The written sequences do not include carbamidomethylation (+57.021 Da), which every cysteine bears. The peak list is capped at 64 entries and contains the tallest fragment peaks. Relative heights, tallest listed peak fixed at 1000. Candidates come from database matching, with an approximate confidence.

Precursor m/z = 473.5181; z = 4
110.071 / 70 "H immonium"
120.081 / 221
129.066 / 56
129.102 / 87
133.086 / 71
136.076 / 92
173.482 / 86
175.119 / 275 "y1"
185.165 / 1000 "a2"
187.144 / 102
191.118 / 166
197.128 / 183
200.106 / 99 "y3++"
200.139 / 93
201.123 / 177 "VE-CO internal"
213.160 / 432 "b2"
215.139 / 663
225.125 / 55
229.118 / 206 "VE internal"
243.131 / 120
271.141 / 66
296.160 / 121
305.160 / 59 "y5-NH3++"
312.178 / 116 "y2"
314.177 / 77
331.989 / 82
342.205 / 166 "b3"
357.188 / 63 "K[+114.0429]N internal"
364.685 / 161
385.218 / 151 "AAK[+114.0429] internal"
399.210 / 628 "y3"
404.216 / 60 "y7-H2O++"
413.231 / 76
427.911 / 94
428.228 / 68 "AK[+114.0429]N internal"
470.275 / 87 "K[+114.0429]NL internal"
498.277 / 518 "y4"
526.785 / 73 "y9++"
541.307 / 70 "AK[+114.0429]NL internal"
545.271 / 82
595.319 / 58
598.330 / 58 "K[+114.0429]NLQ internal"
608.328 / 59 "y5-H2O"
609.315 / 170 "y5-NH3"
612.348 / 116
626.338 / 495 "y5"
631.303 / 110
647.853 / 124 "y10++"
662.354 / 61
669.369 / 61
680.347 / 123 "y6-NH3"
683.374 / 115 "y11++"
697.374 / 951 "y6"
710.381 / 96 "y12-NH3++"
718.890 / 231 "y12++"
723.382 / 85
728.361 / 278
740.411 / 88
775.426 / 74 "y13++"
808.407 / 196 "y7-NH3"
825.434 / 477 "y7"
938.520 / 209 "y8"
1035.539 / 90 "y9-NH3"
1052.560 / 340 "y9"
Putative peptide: LVEIAAK[+114.0429]NLQAQVSHR (confidence 99%)
Modifications: a diglycine remnant of ubiquitin on K7; Elemental formula: C81H139N27O25; Theoretical neutral mass: 1890.0435 Da; Share of listed intensity explained: 69%; Cleavages seen: 14 of 15

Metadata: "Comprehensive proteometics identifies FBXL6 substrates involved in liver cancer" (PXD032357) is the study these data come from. Organism: Mus musculus. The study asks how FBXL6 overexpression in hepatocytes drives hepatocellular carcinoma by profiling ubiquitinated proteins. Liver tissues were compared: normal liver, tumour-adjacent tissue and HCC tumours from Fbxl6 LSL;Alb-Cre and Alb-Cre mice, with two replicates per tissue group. Conditions of this sample: material: liver tissue; health: normal tissue. The protease here was trypsin. Acquired on Orbitrap Fusion with HCD.